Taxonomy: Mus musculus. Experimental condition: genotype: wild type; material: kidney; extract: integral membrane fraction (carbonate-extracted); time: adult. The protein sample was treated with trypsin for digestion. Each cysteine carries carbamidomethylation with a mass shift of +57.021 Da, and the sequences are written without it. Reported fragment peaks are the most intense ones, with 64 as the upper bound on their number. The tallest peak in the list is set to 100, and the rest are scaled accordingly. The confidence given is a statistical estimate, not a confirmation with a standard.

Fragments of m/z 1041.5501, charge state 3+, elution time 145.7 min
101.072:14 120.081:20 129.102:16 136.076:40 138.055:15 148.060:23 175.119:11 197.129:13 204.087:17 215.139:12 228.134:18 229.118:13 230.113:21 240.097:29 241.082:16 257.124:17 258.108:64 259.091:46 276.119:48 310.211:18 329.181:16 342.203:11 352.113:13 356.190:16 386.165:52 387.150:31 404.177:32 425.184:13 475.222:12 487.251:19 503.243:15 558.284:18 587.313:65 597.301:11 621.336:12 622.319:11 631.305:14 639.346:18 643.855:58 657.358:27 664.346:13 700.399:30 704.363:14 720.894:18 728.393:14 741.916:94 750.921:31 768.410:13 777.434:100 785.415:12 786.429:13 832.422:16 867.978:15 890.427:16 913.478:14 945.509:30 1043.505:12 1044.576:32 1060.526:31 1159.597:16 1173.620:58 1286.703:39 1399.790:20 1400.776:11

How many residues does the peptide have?
Peptide length = 29 residues.

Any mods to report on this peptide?
None.

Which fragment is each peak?
148.060 (y1) | 276.119 (y2) | 404.177 (y3) | 503.243 (y4) | 631.305 (y5) | 890.427 (y8) | 1060.526 (y10) | 1159.597 (y11) | 475.222 (b4) | 704.363 (b6) | 832.422 (b7) | 945.509 (b8) | 1044.576 (b9) | 1173.620 (b10) | 587.313 (b10++) | 1286.703 (b11) | 643.855 (b11++) | 1399.790 (b12) | 700.399 (b12++) | 750.921 (b13++) | 867.978 (b15++) | 258.108 (y2-H2O) | 259.091 (y2-NH3) | 386.165 (y3-H2O) | 387.150 (y3-NH3) | 1043.505 (y10-NH3) | 741.916 (b13-H2O++) | 777.434 (b14-H2O++) | 197.129 (internal TL-H2O) | 215.139 (internal TL) | 228.134 (internal QV) | 229.118 (internal VE) | 230.113 (internal TQ) | 257.124 (internal QQ) | 329.181 (internal TQV) | 342.203 (internal IVE) | 356.190 (internal QVQ) | 487.251 (internal ETKQ) | 101.072 (imm. Q) | 136.076 (imm. Y)

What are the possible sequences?
* MTLETKQIVEILTAYASAVGIGTTQVQQE: high, 99%

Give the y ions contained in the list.
y1, y2, y3, y4, y5, y8, y10 and y11.

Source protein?
MICOS complex subunit Mic60 (Immt, Q8CAQ8), residues 729 to 757.